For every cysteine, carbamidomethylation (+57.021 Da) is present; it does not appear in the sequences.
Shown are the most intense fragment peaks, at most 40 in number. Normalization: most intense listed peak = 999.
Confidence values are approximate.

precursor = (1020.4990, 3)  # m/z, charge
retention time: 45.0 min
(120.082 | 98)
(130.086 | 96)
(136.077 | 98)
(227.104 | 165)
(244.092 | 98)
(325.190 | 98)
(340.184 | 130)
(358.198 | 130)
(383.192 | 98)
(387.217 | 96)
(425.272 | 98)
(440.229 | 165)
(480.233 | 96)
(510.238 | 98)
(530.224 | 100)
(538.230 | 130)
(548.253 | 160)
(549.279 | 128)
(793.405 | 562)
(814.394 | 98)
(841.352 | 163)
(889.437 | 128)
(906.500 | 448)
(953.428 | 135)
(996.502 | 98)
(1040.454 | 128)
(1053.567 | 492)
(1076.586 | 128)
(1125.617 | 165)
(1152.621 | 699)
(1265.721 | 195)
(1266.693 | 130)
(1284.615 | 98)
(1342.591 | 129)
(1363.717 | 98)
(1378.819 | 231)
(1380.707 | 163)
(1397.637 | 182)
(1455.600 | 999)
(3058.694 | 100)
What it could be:
1) LNSSGDHLESNEGDPELLVFIPFTSDVK, fairly high
Monoisotopic mass: 3058.4771 Da; Mass error: -0.6 ppm; Matched intensity: 61%; Cleavages seen: 10 of 27; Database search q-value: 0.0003; Protein match: PITH domain-containing protein 1 (E6C27_scaffold501G001250, A0A5A7V0Y2); Position in protein: 35-62; Taxon: Cucumis melo; Measured neutral mass: 3058.475 Da
Matched peaks: 549.279 is y5+ | 793.405 is y7+ | 906.500 is y8+ | 1053.567 is y9+ | 1152.621 is y10+ | 1265.721 is y11+ | 1378.819 is y12+ | 953.428 is b9+ | 1040.454 is b10+ | 1455.600 is b14+ | 841.352 is b16++ | 130.086 is y1-NH3+ | 227.104 is int. PE | 244.092 is int. NE | 120.082 is immonium F

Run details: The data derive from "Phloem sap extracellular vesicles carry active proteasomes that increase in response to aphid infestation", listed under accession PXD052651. The sample comes from Cucumis melo var. momordica. Experimental condition: material: phloem sap extracellular vesicles. The protein sample was treated with trypsin for digestion. Instrument | TripleTOF 5600.